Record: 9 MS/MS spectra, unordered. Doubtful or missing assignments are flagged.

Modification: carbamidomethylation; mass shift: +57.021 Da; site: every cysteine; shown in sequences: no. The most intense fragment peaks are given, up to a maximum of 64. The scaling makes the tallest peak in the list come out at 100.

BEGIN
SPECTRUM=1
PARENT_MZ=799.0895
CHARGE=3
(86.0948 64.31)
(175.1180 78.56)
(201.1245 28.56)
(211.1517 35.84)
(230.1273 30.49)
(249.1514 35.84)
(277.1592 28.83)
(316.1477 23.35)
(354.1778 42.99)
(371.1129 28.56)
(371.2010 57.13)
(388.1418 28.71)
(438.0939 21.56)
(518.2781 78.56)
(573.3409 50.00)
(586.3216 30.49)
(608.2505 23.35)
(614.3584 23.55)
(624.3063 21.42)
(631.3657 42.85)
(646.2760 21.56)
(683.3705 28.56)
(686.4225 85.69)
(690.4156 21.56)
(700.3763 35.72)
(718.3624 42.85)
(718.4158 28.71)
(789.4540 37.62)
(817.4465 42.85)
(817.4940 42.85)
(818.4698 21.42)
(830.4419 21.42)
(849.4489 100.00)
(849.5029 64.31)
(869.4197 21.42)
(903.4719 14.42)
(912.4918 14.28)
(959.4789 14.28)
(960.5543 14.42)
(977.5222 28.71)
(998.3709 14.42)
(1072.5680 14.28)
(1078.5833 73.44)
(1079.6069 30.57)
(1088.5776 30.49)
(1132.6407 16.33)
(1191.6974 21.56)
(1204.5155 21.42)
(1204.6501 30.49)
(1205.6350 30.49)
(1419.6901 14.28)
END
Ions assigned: y1 +R = 175.12; y5 = 573.34; y6 +I = 686.42; y8 +QY = 977.52; y9 +T = 1078.58; b3 +RVD = 371.20; b4 +F = 518.28; b5 +I = 631.37; b7 +SV = 817.45; y15-H2O²⁺ = 830.44; b3-NH3 = 354.18; b6-H2O = 700.38; b16-NH3²⁺ = 903.47; a7 = 789.45; GTND internal = 388.14; imm. L/I = 86.09
Sequence: RVDFISVGTNDLTQYILAVDR
Probability: 90%
Other candidates: nothing close
Mods: none; Calculated mass: 2394.2543 Da; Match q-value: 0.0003; Taxon: Escherichia coli

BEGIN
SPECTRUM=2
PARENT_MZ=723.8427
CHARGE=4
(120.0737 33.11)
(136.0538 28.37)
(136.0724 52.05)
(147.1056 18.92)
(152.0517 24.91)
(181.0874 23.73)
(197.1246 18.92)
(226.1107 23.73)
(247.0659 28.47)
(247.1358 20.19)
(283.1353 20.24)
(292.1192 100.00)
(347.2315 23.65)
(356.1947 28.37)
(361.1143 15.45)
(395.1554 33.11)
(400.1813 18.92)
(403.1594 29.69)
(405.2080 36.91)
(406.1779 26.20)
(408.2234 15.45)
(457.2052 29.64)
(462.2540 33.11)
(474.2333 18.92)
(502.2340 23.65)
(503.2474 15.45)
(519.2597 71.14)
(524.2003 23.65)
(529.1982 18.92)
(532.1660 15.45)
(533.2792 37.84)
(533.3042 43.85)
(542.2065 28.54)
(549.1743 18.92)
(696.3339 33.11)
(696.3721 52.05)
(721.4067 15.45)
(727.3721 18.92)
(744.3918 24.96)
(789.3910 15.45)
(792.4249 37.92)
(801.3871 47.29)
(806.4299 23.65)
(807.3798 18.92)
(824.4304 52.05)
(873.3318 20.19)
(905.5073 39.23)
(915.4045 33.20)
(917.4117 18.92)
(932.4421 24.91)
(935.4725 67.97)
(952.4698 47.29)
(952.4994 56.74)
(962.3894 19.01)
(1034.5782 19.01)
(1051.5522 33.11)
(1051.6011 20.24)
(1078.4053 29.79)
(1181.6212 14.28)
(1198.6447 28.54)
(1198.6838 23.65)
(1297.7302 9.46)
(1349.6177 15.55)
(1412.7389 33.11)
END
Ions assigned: y3 +TVK = 347.23; y4 +D = 462.25; y5 +A = 533.30; y6 +Y = 696.37; y7 +Q = 824.43; y8 +Q = 952.47; y9 +V = 1051.55; y12 +DVF = 1412.74; b3 +YQL = 405.21; b4 +N = 519.26; b7 +PQG = 801.39; b8 +M = 932.44; y7-NH3 = 807.38; b4-NH3 = 502.23; b8-NH3 = 915.40; QLN internal = 356.19
Sequence: YQLNPQGMDTSNMDVFVQQYADTVK
Probability: 90%
Other candidates: nothing close
Mods: none; Calculated mass: 2891.3106 Da; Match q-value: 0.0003; Taxon: Escherichia coli

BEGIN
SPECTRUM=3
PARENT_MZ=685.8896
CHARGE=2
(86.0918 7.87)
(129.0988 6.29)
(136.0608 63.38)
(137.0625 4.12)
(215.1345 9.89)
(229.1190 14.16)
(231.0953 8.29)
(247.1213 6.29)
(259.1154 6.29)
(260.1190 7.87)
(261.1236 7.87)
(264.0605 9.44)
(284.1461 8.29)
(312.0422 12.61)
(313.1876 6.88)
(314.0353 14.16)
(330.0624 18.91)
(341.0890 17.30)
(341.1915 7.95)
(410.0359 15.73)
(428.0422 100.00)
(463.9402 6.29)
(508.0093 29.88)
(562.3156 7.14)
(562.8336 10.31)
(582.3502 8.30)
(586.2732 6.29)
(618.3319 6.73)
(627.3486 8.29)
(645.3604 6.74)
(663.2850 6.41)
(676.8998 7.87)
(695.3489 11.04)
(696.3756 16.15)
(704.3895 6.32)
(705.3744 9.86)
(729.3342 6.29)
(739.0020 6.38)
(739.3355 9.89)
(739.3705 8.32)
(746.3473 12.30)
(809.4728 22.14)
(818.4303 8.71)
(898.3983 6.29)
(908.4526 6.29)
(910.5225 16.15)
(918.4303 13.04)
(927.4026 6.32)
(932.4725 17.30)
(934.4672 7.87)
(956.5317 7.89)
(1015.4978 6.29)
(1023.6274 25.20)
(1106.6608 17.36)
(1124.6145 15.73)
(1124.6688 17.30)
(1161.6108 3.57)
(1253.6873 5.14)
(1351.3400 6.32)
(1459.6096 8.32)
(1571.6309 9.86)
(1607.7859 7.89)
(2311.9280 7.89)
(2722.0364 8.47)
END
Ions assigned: y5 = 562.32; b5 = 582.35; b6 +N = 696.38; b7 +I = 809.47; b8 +T = 910.52; b9 +L = 1023.63; b10 +T = 1124.67; b10²⁺ = 562.83; b11 +E = 1253.69; b11²⁺ = 627.35; y2-H2O = 229.12; b10-H2O = 1106.66; p-H2O²⁺ = 676.90
Sequence: SRLPQNITLTEV
Probability: 90%
Other candidates: nothing close
Mods: none; Calculated mass: 1369.7565 Da; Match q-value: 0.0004

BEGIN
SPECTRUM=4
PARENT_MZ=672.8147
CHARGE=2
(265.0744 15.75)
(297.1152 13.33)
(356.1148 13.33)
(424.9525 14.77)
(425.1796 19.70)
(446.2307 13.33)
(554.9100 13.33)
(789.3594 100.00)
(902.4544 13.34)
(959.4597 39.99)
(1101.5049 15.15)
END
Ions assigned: y4 = 446.23; y7 +PMD = 789.36; y8 +I = 902.45; y9 +G = 959.46; b3-H2O = 297.12; b5-H2O = 425.18
Sequence: ENAAGIPMDAAER
Probability: 90%
Other candidates: nothing close
Mods: none; Calculated mass: 1343.6140 Da; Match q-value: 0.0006; Taxon: Escherichia coli

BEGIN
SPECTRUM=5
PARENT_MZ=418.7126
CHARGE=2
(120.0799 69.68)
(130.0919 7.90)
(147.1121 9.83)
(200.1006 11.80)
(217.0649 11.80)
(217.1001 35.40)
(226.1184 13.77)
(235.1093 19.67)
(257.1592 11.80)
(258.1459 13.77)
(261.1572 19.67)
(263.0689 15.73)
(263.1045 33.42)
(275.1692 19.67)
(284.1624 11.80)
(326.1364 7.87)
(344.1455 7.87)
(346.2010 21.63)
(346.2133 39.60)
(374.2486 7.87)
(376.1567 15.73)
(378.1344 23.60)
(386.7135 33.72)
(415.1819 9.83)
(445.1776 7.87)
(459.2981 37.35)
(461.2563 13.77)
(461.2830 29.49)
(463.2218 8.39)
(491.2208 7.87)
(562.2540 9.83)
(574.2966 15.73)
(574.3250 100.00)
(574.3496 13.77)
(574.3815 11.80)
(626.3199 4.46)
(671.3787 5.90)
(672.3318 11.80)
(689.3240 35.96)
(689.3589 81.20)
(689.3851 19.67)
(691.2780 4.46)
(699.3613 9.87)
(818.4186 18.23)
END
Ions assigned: y1 +K = 147.11; y2 +Q = 275.17; y3 +A = 346.21; y4 +I = 459.30; y5 +D = 574.33; y6 +D = 689.36; b2 +FD = 263.10; b3 +D = 378.13; b4 +I = 491.22; b5 +A = 562.25; y2-NH3 = 258.15; y6-NH3 = 672.33; a2 = 235.11; a4 = 463.22; imm. F = 120.08
Sequence: FDDIAQK
Probability: 99%
Other candidates: nothing close
Mods: none; Calculated mass: 835.4076 Da; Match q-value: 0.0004; Taxon: Escherichia coli

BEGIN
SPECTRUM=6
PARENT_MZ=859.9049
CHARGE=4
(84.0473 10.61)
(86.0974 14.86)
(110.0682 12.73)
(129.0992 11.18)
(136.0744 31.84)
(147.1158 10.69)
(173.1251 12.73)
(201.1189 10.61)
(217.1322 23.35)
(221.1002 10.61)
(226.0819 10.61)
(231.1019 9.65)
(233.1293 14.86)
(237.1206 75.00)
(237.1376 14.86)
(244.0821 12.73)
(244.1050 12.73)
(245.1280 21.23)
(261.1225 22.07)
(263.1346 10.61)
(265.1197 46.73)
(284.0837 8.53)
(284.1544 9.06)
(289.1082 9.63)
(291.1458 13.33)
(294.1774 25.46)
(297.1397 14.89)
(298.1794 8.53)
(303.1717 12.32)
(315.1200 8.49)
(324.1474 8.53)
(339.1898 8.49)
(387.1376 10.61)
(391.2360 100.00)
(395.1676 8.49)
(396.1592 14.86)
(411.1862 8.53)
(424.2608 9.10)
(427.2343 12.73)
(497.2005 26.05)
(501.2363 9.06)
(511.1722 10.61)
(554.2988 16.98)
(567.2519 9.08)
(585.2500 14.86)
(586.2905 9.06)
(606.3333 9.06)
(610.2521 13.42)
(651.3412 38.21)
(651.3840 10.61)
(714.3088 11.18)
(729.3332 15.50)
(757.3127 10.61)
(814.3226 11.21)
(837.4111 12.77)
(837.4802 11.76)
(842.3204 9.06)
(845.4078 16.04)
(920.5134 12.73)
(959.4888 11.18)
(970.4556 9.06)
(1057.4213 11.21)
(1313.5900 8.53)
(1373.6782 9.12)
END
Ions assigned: y2 +FK = 294.18; y3 +P = 391.24; y4 +Y = 554.30; y5 +P = 651.34; b2 +TY = 265.12; b4-H2O = 497.20; a2 = 237.12; imm. L/I = 86.10; imm. Y = 136.07
Sequence: TYYSIGGGFIVDEEHFGQDAANEVSVPYPFK
Probability: 60%
Other candidates: nothing close

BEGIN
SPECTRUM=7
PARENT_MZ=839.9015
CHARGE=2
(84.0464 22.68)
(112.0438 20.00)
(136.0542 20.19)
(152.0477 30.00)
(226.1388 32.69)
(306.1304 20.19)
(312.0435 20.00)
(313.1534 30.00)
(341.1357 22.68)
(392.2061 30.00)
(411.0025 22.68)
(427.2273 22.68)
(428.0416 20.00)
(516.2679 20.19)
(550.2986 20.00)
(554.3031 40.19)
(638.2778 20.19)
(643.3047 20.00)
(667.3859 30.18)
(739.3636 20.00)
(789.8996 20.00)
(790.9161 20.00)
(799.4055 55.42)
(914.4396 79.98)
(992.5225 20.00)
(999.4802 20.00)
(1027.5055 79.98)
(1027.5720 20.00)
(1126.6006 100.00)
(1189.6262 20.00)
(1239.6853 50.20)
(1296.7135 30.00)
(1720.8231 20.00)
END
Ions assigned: y7 = 799.41; y8 +D = 914.44; y9 +I = 1027.51; y11 +LV = 1239.69; b6-H3PO4 = 554.30; b7-H3PO4 = 667.39; p-H3PO4²⁺ = 790.92
Sequence: S[Phospho]NTGLVIDPYFSGTK
Probability: 85%
Other candidates: SNT[Phospho]GLVIDPYFSGTK [5%]
Localization is not certain.
Mods: phosphorylation on S1; Calculated mass: 1677.7651 Da; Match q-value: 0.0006; Taxon: Escherichia coli

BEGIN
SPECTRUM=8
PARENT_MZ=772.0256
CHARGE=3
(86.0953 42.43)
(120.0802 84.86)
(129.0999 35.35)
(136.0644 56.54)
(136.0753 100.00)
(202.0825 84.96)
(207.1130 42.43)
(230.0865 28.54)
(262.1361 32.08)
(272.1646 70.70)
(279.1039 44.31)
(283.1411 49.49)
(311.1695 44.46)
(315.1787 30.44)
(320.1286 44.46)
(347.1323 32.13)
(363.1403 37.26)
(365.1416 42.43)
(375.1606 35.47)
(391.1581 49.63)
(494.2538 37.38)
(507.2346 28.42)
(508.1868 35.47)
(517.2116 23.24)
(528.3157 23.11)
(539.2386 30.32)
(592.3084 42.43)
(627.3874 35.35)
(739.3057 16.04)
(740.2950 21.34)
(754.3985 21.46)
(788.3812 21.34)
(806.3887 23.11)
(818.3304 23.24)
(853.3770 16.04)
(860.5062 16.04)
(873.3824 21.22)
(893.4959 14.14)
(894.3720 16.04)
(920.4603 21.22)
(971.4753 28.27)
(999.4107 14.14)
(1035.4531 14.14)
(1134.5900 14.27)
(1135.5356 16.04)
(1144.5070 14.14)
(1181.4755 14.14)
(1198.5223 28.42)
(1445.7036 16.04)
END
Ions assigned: y5 = 592.31; y8 +NDV = 920.46; y9 +D = 1035.45; y10 +Y = 1198.52; b2 +SN = 202.08; b3 +Y = 365.14; b8 = 806.39; y1-H2O = 129.10; y9-CH4SO = 971.48; b3-H2O = 347.13; b8-H2O = 788.38; imm. L/I = 86.10; imm. F = 120.08; imm. Y = 136.08
Sequence: SNYAVTGLYFYDNDVVQM[Oxidation]AK
Probability: 90%
Other candidates: nothing close
Mods: oxidation on M18; Calculated mass: 2313.0623 Da; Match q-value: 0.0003; Taxon: Escherichia coli

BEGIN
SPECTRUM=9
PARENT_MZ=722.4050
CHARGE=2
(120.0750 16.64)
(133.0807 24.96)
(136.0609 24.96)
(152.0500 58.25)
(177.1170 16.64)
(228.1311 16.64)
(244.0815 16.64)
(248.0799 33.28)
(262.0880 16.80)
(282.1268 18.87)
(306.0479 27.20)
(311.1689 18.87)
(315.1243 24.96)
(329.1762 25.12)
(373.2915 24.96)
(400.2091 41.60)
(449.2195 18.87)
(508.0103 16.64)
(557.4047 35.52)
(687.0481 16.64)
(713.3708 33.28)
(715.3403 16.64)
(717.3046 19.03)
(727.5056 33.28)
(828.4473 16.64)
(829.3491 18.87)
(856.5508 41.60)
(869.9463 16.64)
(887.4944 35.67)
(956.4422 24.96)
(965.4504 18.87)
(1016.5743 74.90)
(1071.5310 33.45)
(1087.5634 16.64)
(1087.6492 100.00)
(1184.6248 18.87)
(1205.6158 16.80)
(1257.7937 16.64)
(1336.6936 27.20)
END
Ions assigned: y5 = 557.40; y7 +AV = 727.51; y8 +E = 856.55; y9 +C = 1016.57; b11 = 1071.53
Sequence: GEGIACEAVALLIK
Probability: 90%
Other candidates: nothing close
Mods: only the fixed ones; Calculated mass: 1442.7803 Da; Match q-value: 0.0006; Taxon: Escherichia coli

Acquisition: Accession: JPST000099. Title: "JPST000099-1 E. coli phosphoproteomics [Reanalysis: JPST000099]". Sample source (organism): Escherichia coli. Proteolysis was carried out with trypsin. The peptides were measured on TripleTOF 5600.